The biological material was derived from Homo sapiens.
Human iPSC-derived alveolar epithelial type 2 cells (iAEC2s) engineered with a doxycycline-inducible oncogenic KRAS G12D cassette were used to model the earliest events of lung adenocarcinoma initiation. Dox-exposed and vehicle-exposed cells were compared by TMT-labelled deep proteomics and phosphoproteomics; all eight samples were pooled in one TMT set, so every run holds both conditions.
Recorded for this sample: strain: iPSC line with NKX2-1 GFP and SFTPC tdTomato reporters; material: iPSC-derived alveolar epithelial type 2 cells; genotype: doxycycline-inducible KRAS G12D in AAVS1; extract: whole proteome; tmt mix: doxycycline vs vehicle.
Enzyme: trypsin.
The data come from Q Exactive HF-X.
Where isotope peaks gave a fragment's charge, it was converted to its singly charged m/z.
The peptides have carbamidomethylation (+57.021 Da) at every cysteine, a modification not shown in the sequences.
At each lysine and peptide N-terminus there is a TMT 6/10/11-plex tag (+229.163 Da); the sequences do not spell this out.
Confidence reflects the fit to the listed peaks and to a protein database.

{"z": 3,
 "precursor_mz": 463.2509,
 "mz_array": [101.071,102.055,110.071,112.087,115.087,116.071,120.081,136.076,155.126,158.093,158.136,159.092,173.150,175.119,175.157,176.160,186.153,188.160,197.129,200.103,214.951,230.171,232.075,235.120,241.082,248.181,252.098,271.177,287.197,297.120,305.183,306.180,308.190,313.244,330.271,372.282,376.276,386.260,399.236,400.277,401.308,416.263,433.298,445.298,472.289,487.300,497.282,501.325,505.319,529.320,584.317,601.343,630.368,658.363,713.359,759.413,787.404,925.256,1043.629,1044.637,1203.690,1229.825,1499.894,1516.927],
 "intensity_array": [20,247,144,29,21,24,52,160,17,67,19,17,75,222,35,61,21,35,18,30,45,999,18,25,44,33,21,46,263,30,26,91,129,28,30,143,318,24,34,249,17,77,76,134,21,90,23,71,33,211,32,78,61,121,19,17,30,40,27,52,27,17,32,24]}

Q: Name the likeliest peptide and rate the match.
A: GLEEENAQLR
Match confidence: firm, 99%

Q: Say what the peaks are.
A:
y1: 175.119
y3: 416.263
y4: 487.300
y5: 601.343
b2: 400.277
b3: 529.320
b4: 658.363
b5: 787.404
y1-NH3: 158.093
y2-NH3: 271.177
y3-NH3: 399.236
y5-NH3: 584.317
y6-NH3: 713.359
a2: 372.282
a3: 501.325
a4: 630.368
a5: 759.413
Imm-Q: 101.071
Imm-E: 102.055
Imm-R-NH3: 112.087
tag ion: 230.171

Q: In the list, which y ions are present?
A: y1, y3, y4 and y5.